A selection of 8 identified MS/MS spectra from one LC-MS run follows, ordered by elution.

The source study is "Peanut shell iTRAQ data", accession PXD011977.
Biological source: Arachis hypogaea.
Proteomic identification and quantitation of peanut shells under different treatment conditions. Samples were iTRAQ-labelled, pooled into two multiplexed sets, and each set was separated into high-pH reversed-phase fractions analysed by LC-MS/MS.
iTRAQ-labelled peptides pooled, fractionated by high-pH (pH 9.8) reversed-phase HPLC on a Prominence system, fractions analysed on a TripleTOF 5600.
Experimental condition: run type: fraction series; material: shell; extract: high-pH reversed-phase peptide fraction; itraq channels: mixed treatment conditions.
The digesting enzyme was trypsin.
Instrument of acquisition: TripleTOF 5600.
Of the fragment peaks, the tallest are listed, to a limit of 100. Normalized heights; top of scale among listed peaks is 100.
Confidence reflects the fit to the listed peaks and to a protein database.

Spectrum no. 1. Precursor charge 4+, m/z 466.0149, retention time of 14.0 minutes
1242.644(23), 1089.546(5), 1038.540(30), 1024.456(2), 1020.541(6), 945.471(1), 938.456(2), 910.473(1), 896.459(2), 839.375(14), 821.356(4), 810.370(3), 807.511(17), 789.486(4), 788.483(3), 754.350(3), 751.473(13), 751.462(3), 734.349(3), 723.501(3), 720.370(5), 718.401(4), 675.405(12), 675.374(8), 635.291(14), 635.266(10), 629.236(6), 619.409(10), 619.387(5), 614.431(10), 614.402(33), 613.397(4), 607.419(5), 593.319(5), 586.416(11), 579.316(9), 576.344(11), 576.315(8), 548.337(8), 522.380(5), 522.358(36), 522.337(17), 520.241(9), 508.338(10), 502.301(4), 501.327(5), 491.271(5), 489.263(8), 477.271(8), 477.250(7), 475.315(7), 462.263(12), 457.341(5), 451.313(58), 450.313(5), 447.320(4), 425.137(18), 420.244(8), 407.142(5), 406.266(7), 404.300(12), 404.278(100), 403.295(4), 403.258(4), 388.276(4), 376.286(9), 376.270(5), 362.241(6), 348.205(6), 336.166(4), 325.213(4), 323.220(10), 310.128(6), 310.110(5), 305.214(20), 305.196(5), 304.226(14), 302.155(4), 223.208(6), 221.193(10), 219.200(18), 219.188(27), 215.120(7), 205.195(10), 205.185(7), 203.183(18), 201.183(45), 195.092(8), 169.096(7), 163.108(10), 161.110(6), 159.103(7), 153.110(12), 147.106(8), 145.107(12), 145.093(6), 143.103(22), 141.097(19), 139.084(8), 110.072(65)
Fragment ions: {"110.072": "Imm-H", "305.214": "cleaved tag", "310.110": "HGD internal", "348.205": "PLH internal", "376.286": "a1", "404.278": "b1", "425.137": "HGDD internal", "451.313": "y1", "462.263": "b6^2", "501.327": "b2", "520.241": "PLHGD internal", "522.358": "y2", "586.416": "a3", "593.319": "b8^2", "614.431": "b3", "619.409": "y3", "635.266": "PLHGDD internal", "720.370": "y11-H2O^2", "751.473": "b4", "1020.541": "b7-H2O", "1038.540": "b7", "1242.644": "b9"}
Candidate: (itraq8)-VPLHGDDFGPAK(itraq8) (confidence 99%)

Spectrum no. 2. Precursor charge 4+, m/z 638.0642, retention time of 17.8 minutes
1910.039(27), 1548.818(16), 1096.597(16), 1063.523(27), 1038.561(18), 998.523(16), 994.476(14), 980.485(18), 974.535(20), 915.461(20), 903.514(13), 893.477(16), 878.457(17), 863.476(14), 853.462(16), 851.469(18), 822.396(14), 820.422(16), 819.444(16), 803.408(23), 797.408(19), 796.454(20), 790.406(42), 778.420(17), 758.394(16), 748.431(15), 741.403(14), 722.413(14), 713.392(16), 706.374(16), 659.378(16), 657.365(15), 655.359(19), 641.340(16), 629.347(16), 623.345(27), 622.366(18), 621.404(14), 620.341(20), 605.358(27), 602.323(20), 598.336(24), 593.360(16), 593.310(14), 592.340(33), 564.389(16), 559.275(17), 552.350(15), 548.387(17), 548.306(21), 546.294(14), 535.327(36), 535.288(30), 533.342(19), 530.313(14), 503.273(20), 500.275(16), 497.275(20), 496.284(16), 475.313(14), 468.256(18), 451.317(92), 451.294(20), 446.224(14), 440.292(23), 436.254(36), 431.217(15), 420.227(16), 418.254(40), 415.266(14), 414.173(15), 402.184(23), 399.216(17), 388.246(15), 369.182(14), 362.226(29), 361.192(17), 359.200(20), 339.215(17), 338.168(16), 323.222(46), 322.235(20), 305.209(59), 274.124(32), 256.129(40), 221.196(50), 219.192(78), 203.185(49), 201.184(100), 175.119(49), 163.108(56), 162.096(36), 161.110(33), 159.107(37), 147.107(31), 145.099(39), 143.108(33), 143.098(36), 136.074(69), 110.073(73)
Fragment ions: {"305.209": "cleaved tag", "436.254": "b1", "451.317": "y1", "535.327": "b2", "592.340": "b3", "605.358": "y3-NH3", "622.366": "y3", "778.420": "y14^2", "790.406": "b5-H2O", "796.454": "y5", "853.462": "y6", "980.485": "y8-NH3", "994.476": "b7", "1063.523": "b8-H2O", "1096.597": "y9"}
Candidate: (itraq8)-MVGESADSVTATVGSGSSGNK(itraq8) (confidence 90%)

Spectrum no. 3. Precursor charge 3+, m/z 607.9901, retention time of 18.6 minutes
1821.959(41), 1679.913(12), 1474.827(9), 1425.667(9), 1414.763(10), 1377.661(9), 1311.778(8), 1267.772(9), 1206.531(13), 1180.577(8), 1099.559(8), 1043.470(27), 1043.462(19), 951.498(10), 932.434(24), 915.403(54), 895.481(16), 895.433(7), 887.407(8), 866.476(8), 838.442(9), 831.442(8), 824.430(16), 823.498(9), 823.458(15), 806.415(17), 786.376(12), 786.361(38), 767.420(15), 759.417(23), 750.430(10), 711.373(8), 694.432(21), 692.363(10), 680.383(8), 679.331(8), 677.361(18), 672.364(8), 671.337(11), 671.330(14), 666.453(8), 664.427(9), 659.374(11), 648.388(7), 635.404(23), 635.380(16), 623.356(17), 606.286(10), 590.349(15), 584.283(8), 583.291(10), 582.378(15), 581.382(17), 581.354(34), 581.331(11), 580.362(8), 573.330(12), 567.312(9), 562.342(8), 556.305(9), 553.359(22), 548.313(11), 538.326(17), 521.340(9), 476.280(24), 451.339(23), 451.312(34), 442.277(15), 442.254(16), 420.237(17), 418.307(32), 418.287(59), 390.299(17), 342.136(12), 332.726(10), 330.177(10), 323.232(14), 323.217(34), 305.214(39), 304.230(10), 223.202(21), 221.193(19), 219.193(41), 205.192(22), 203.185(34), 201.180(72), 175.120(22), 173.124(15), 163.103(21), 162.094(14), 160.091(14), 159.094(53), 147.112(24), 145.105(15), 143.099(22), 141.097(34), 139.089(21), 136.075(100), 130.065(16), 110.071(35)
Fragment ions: {"175.120": "y1", "305.214": "cleaved tag", "332.726": "y3^2", "420.237": "b1", "567.312": "b2", "664.427": "y3", "680.383": "b3", "824.430": "b9^2", "866.476": "y5", "1821.959": "parent"}
Candidate: (itraq8)-DFLFESDGK(itraq8)R (confidence 90%)

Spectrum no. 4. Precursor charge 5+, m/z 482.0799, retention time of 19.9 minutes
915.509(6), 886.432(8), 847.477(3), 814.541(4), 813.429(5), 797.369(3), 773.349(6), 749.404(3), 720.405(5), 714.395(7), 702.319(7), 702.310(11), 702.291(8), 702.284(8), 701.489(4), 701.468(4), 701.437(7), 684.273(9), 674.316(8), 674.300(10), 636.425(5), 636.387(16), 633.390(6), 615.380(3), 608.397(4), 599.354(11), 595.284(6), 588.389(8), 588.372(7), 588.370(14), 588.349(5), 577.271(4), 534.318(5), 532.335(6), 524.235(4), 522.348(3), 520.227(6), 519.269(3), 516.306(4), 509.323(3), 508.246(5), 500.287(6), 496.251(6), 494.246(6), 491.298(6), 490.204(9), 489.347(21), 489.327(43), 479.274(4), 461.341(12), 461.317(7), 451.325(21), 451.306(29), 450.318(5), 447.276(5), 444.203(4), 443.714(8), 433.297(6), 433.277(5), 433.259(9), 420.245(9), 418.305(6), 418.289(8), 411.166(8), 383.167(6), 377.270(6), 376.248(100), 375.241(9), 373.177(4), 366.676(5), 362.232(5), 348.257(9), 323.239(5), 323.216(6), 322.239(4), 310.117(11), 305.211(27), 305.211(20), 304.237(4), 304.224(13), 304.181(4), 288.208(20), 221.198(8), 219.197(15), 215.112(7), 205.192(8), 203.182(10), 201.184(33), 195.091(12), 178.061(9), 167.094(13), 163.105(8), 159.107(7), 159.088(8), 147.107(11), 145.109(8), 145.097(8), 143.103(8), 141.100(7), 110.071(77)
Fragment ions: {"110.071": "Imm-H", "305.211": "cleaved tag", "310.117": "DGH internal", "348.257": "a1", "376.248": "b1", "411.166": "GHTD internal", "451.325": "y1", "461.341": "a2", "489.327": "b2", "588.370": "y8-NH3^2", "588.372": "y2", "608.397": "a3", "636.387": "b3", "701.468": "y3", "814.541": "y4"}
Candidate: (itraq8)-AIFAPGHTDGHLALLHK(itraq8) (confidence 90%)
Likely also present: (itraq8)-QVTVDVPDIR [z=3] - y4 500.287, b2 532.335, y5 599.354, b3 633.390, b5 847.477

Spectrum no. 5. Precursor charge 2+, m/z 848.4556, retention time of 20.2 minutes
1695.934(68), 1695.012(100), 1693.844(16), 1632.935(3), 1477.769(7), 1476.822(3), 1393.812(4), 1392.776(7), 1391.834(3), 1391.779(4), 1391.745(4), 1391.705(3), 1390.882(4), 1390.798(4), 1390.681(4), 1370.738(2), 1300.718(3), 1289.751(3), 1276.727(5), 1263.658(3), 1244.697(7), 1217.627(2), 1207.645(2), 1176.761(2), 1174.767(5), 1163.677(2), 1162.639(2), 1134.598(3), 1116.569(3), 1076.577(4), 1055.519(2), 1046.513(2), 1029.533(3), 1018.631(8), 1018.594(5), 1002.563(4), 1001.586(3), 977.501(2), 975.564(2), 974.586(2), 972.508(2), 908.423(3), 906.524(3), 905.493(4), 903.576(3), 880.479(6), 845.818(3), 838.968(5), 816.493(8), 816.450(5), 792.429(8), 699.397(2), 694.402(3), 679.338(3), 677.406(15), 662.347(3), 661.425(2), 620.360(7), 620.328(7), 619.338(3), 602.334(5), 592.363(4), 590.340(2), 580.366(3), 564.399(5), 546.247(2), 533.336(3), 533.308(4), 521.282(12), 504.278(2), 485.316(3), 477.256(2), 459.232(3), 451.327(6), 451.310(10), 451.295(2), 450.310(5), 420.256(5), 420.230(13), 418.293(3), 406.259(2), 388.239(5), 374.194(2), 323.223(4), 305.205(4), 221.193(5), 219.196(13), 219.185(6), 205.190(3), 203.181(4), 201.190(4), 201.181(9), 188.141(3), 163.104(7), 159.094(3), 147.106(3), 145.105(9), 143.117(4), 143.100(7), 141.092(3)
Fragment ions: {"159.094": "Imm-W", "420.230": "b1", "451.310": "y1", "533.336": "b2", "580.366": "y2", "592.363": "a3", "602.334": "b3-H2O", "620.360": "b3", "677.406": "y3-NH3", "694.402": "y3", "699.397": "b4-H2O", "816.493": "b5", "880.479": "y4", "1002.563": "b6", "1076.577": "y6", "1116.569": "b7", "1163.677": "y7", "1276.727": "y8"}
Candidate: (itraq8)-DLSPVWNEK(itraq8) (confidence 90%)

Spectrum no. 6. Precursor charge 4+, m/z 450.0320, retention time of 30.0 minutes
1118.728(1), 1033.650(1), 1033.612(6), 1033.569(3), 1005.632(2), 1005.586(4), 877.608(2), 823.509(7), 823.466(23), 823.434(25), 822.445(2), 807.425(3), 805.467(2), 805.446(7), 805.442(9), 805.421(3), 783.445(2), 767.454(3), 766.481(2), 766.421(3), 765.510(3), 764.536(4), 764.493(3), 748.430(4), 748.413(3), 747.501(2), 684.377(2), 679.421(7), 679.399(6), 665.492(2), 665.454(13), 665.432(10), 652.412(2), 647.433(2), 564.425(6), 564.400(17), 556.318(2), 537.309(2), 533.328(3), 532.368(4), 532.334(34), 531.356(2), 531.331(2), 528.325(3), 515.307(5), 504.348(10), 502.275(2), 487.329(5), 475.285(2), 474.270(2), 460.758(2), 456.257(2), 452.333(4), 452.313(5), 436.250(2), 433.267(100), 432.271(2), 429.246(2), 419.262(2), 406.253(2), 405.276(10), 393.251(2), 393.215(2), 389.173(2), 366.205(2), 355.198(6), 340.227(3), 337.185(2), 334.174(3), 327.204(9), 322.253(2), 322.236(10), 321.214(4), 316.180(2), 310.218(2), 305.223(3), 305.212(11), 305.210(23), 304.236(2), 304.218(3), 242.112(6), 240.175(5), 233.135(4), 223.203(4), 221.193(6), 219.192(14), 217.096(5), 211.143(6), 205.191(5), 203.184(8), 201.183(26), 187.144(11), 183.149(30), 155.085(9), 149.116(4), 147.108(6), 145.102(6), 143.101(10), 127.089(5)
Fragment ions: {"242.112": "SGP internal", "305.212": "cleaved tag", "310.218": "PIV internal", "334.174": "VFS internal", "355.198": "SGPI internal", "405.276": "a1", "433.267": "b1", "504.348": "a2", "515.307": "b2-NH3", "532.334": "b2", "533.328": "b2 13C", "564.400": "y2", "647.433": "y3-H2O", "665.454": "y3", "679.399": "b3", "747.501": "y4-NH3", "748.430": "b4-H2O", "764.536": "y4", "766.421": "b4", "805.446": "b5-H2O", "823.466": "b5", "877.608": "y5", "1033.612": "b7", "1118.728": "y8"}
Candidate: (itraq8)-QVFSGPIVTLK(itraq8) (confidence 99%)

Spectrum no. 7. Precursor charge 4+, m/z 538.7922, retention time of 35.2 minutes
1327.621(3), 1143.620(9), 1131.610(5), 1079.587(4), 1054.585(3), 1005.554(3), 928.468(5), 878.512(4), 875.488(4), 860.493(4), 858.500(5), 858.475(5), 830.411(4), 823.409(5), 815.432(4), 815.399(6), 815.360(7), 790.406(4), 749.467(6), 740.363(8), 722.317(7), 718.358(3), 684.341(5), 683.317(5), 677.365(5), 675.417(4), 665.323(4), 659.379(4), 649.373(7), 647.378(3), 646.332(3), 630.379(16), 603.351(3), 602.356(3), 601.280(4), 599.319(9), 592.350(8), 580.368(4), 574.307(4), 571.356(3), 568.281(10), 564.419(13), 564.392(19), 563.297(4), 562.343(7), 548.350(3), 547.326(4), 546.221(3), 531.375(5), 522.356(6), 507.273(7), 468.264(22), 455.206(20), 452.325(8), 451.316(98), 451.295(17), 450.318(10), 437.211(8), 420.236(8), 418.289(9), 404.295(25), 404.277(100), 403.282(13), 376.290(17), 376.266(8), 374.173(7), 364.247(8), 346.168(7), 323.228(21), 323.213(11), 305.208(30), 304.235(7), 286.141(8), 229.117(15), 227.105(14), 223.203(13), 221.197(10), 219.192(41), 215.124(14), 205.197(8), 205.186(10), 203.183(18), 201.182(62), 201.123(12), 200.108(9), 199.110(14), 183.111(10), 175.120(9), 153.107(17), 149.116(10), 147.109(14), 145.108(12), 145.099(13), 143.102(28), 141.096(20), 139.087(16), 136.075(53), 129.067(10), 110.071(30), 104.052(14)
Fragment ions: {"104.052": "Imm-M", "286.141": "LDG internal", "305.208": "cleaved tag", "376.290": "a1", "404.277": "b1", "451.316": "y1", "452.325": "y1 13C", "455.206": "PELD internal", "564.392": "y2", "602.356": "a3", "630.379": "b3", "675.417": "y3-NH3", "683.317": "PELDLD internal", "749.467": "y4", "858.500": "b5", "860.493": "y5-H2O", "878.512": "y5", "1143.620": "b8"}
Candidate: (itraq8)-VPELDLDGMEGQIK(itraq8) (confidence 99%)

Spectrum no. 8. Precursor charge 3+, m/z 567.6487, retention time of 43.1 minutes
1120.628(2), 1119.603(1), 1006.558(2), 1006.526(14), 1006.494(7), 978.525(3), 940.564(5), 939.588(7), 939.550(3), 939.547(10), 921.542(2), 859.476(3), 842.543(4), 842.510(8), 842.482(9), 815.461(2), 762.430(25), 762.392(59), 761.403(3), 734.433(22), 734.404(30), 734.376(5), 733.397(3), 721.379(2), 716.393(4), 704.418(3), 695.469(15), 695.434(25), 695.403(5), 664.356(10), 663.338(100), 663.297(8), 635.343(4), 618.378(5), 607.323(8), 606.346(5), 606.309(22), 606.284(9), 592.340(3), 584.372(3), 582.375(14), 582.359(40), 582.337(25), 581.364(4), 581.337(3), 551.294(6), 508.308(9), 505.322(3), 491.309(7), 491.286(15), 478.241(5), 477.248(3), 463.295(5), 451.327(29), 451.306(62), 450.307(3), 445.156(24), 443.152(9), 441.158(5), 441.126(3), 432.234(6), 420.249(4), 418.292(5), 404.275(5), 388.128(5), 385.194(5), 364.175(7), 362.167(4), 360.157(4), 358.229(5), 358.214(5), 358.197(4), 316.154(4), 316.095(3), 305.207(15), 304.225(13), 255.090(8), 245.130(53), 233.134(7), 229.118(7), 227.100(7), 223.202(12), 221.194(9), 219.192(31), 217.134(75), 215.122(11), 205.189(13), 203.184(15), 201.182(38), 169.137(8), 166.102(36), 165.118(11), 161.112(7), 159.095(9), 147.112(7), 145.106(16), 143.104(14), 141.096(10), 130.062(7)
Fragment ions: {"305.207": "cleaved tag", "358.214": "PFL internal", "451.327": "y1", "463.295": "a1", "491.286": "b1", "582.359": "y2", "606.309": "b2", "635.343": "a3", "663.338": "b3", "695.434": "y3", "734.404": "a4", "762.392": "b4", "842.510": "y4", "859.476": "b5", "939.550": "y5", "978.525": "a6", "1006.526": "b6", "1119.603": "b7"}
Candidate: (itraq8)-WDGVPFLMK(itraq8) (confidence 99%)